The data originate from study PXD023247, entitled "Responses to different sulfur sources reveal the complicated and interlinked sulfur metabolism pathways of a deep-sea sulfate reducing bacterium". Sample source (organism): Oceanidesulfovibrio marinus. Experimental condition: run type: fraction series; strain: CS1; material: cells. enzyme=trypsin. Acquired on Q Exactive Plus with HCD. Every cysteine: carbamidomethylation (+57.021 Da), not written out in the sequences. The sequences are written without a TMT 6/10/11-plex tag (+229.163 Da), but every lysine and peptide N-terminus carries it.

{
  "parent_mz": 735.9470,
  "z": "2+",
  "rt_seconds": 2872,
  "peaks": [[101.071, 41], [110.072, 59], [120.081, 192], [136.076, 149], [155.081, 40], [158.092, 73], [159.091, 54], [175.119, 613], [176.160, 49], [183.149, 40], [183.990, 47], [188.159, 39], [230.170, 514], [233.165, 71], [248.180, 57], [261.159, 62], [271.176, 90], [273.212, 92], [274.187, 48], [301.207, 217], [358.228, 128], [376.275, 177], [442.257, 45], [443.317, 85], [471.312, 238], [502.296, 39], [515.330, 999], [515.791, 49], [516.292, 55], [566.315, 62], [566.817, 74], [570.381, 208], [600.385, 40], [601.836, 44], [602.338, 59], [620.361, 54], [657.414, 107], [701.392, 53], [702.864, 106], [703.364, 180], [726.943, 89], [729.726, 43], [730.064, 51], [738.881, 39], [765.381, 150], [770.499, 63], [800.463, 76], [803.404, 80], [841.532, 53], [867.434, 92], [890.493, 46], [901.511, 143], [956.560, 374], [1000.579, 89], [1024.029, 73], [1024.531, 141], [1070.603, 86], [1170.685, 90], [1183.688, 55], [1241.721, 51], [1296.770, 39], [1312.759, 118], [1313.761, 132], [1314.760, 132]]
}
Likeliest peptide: AGLVSIAN[Deamidated]GGLLR - 0.99
Modified residues: deamidation on N8 | Monoisotopic mass: 1469.8769 Da | Precursor mass error: +1.8 ppm | Share of listed intensity explained: 59% | Bonds covered: 11 of 12 | From protein: Flavodoxin family protein (DQK91_06290, A0A6P1ZI48) | Location: 103-115 | Observed mass: 1469.879 Da | Residues whose order the peaks leave open: none
Peak annotations: y1-NH3 (158.092) | y1 (175.119) | cleaved tag (230.170) | y2-NH3 (271.176) | a1 (273.212) | b1 (301.207) | b2 (358.228) | y9-H2O(2+) (442.257) | a3 (443.317) | b3 (471.312) | y5 (515.330) | b4 (570.381) | b5 (657.414) | y7 (701.392) | precursor-H2O(2+) (726.943) | b6 (770.499) | b7 (841.532) | y9 (901.511) | b8 (956.560) | y10 (1000.579) | b10 (1070.603) | y12 (1170.685) | b11 (1183.688) | b12 (1296.770)